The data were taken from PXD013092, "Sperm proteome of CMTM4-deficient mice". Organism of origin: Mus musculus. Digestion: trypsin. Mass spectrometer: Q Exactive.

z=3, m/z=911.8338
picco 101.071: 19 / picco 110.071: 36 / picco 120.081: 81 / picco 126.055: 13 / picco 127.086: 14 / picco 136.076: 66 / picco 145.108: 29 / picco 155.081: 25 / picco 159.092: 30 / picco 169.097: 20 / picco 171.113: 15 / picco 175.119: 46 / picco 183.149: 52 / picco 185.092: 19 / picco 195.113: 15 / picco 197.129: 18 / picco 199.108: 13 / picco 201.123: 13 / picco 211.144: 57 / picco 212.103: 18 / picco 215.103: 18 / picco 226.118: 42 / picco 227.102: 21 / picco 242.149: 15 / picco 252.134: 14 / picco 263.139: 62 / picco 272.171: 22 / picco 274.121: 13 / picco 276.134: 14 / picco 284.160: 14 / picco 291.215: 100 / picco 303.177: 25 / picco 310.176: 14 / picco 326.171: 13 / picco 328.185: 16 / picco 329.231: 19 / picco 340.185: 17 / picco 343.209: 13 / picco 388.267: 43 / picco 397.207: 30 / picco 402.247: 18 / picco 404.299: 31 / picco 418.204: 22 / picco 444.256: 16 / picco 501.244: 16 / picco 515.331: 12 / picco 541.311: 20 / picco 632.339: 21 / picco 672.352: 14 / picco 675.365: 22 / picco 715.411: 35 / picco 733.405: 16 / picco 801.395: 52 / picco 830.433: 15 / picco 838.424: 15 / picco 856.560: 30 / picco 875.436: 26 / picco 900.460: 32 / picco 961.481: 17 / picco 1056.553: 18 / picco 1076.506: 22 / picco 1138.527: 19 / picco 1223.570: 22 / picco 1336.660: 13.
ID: (itraq4)-ALPDMEVVGLNFSSATTPELLLK(itraq4) (strong, 90%)
Formula: C118[13C]6H205N27[15N]2O37S
Theoretical neutral mass: 2732.4914 Da
Precursor mass error: -4.3 ppm
Matched intensity: 29%
Bond coverage: 9 of 22
From protein: Cytoplasmic dynein 1 heavy chain 1 (Dync1h1, Q9JHU4)
Residues: 2609-2631
Protein's organism: Mus musculus
Measured neutral mass: 2732.480 Da
Interpreted peaks: [(120.081, "immonium F"), (145.108, "intact tag"), (291.215, "y(1)"), (310.176, "internal-EVV-H2O"), (326.171, "internal-LPD"), (328.185, "internal-EVV"), (329.231, "b(2)"), (340.185, "internal-PEL"), (404.299, "y(2)"), (541.311, "b(4)"), (672.352, "b(5)"), (801.395, "b(6)"), (856.560, "y(6)"), (900.460, "b(7)"), (1056.553, "b(9)")]